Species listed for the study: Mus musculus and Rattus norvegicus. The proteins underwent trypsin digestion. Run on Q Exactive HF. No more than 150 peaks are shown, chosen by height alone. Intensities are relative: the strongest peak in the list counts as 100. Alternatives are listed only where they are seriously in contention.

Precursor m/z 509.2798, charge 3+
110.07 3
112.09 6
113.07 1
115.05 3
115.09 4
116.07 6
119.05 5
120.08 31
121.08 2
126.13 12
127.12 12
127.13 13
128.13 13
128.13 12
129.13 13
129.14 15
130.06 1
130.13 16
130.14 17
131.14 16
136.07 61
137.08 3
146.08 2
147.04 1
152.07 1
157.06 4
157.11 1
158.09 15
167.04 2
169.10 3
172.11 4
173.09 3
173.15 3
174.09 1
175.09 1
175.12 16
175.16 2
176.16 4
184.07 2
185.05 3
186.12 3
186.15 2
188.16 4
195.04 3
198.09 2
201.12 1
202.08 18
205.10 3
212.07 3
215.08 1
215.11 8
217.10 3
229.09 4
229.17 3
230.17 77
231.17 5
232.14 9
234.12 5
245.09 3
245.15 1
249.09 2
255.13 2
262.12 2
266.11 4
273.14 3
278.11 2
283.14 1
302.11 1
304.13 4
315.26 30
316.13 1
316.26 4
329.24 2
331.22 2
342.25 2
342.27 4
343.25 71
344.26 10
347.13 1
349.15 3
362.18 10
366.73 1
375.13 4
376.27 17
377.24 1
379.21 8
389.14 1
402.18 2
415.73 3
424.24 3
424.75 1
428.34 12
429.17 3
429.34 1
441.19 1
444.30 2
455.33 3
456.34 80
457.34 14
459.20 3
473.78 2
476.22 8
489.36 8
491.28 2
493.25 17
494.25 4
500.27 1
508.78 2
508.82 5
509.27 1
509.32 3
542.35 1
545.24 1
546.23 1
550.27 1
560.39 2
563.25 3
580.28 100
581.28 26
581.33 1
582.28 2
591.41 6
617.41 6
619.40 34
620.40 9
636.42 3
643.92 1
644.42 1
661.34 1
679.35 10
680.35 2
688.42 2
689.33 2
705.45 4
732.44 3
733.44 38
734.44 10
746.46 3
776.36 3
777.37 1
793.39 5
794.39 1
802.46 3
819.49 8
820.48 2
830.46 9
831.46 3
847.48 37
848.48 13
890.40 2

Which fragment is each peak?
R-NH3 immonium = 112.09, F immonium = 120.08, F immonium isotope = 121.08, reporter ion = 126.13, reporter ion = 127.12, reporter ion = 127.13, reporter ion = 128.13, reporter ion = 128.13, reporter ion = 129.13, reporter ion = 129.14, reporter ion = 130.13, reporter ion = 130.14, reporter ion = 131.14, Y immonium = 136.07, Y immonium isotope = 137.08, y1-H2O = 157.11, y1-NH3 = 158.09, int(SN-CO) = 174.09, y1 = 175.12, int(SN-H2O) = 184.07, int(SN) = 202.08, int(FG) = 205.10, y2-NH3 = 215.11, int(NN) = 229.09, whole tag = 230.17, whole tag isotope = 231.17, y2 = 232.14, int(NF-CO) = 234.12, int(NF) = 262.12, int(YN) = 278.11, a1 = 315.26, a1 isotope = 316.26, b1 = 343.25, b1 isotope = 344.26, int(SNF) = 349.15, y3-NH3 = 362.18, y3 = 379.21, a2 = 428.34, a2 isotope = 429.34, b2 = 456.34, b2 isotope = 457.34, y4-NH3 = 476.22, y4 = 493.25, y4 isotope = 494.25, y5-NH3 = 563.25, y5 = 580.28, y5 isotope = 581.28, y5 2nd isotope = 582.28, a3 = 591.41, b3 = 619.40, b3 isotope = 620.40, y6-H2O = 661.34, y6 = 679.35, y6 isotope = 680.35, a4 = 705.45, b4 = 733.44, b4 isotope = 734.44, y7-NH3 = 776.36, y7-NH3 isotope = 777.37, y7 = 793.39, y7 isotope = 794.39, a5 = 819.49, a5 isotope = 820.48, b5-NH3 = 830.46, b5-NH3 isotope = 831.46, b5 = 847.48, b5 isotope = 848.48, y8-NH3 = 890.40

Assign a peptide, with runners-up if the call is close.
(tmt)-LLYNNVSNFGR, probability 0.99

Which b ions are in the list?
b1, b2, b3, b4 and b5.